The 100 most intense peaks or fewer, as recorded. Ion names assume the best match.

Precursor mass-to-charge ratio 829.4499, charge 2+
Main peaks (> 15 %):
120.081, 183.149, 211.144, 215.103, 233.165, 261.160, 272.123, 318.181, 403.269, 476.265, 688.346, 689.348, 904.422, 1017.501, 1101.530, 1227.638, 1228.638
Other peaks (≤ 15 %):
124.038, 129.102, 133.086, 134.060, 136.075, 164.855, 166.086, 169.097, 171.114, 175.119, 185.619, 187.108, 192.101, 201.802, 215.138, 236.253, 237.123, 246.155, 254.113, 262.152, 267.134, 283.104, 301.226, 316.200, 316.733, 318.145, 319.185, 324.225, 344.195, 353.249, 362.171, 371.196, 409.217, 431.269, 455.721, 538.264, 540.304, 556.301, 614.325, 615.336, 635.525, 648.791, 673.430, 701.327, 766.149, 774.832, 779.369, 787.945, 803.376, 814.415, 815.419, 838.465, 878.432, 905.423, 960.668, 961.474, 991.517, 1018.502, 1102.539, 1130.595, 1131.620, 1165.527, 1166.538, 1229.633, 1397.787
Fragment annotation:
ion	m/z
y11	1227.638
b3	318.181
y6	688.346
y11 iso1	1228.638
a2	233.165
b2	261.160
imm(F)	120.081
y8	904.422
y9	1017.501
y4	476.265
a4	403.269
y6 iso1	689.348
internal LP	211.144
internal LP-CO	183.149
y10	1130.595
y11++	614.325
b3 iso1	319.185
y1	175.119
y8 iso1	905.423
y11 iso2	1229.633
y7	803.376
y2	246.155
y9 iso1	1018.502
internal PLLTD	540.304
b4	431.269
internal LT	215.138
internal LG	171.114
Top candidate: FLGLPLLTDPDMVAR, 99%
Formula: C76H124N18O21S
Mass error: -3.4 ppm
Bonds covered: 11 of 14
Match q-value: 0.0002
Source protein: Endochitinase At2g43620 (At2g43620, O22841)
Order taken from the database: F1-L2, P10-D11, M12-V13

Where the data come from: Conditions of this sample: organism: Arabidopsis thaliana; strain: Columbia; material: native 2D gel piece of submerged culture medium; genotype: wild type; medium: B5 liquid medium with 1% sucrose; extract: in-gel Lys-C/trypsin digest. Protein digestion was performed with trypsin. Data were collected with HCD fragmentation on Q Exactive.